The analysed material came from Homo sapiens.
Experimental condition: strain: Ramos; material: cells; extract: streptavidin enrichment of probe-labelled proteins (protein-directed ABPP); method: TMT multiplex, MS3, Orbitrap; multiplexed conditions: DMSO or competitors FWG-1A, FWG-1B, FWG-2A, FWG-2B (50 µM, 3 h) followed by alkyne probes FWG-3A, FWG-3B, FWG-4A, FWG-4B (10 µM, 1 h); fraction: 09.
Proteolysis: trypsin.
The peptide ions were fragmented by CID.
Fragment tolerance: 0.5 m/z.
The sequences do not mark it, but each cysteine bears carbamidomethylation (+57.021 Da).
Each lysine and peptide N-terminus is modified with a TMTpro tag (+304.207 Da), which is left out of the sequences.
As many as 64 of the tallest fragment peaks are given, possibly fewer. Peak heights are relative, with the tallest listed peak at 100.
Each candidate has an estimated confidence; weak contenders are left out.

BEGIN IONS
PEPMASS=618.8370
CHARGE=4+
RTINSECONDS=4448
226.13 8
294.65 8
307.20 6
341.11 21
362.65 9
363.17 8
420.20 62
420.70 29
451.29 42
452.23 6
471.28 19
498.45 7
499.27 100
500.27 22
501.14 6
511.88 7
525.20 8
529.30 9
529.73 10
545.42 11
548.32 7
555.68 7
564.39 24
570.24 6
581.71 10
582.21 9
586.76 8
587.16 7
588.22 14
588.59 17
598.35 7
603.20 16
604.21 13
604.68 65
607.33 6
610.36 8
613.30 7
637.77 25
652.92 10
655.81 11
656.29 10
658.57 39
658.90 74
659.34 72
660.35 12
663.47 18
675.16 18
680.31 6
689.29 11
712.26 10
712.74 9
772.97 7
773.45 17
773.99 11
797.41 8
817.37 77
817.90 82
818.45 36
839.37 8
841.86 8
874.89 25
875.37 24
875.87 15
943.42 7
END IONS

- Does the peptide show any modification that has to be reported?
  Nope.

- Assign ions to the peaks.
  y1+ +K 451.29; y1++ 226.13; y2+ +H 588.22; y2++ 294.65; y3+ +A 659.34; y7++ 548.32; y9++ +SQ 655.81; y10++ +L 712.26; y12++ +PL 817.90; y13++ +D 874.89; y15+++ +PQ 658.90; b2+ +GH 499.27; b4++ +PQ 362.65; b5+ +D 839.37; b5++ 420.20; b7++ +PL 525.20; b8++ +L 581.71; b10++ +SQ 689.29; b13++ +FSA 841.86; b15++ +MA 943.42; y2-H2O+ 570.24; y4-NH3+ 773.45; b10-H2O++ 680.31; b12-H2O++ 797.41; a2+ 471.28; y1+ isotope 452.23; b2+ isotope 500.27; y3+ isotope 660.35

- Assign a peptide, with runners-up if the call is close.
  GHPQDPLLSQFSAMAHK
Match confidence: 0.99

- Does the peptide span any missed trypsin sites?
  The peptide contains none.